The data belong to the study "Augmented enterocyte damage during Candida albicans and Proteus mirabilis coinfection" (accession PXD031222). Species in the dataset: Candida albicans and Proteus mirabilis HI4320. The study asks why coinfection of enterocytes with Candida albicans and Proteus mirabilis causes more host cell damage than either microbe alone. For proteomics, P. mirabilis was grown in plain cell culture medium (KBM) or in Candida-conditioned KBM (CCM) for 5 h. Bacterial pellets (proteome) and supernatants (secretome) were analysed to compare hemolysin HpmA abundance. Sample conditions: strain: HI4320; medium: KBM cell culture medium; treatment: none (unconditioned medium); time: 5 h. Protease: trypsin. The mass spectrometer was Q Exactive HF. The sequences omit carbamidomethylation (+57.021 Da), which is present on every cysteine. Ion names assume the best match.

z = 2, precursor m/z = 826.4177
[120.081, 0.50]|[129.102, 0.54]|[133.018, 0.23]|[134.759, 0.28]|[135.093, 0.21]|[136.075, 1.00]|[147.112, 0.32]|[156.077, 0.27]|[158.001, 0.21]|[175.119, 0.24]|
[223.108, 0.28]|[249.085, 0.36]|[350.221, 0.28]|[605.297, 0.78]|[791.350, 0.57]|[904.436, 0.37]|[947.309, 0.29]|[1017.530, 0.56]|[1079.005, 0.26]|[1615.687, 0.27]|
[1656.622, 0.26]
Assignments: 136.08 is imm(Y) | 175.12 is y1+ | 605.30 is y5+ | 791.35 is y7+ | 904.44 is y8+ | 1017.53 is y9+
Proposed sequence: VSYEGVLIADTNTNR
Reliability: 90%
Monoisotopic mass: 1650.8213 Da | Bond coverage: 5 of 14 | Source protein: Lipoprotein (PMI1417, B4EX52) | Protein positions: 156-170 | Species: Proteus mirabilis | Residues whose order the peaks leave open: V1-V6, A9-D10, T11-N14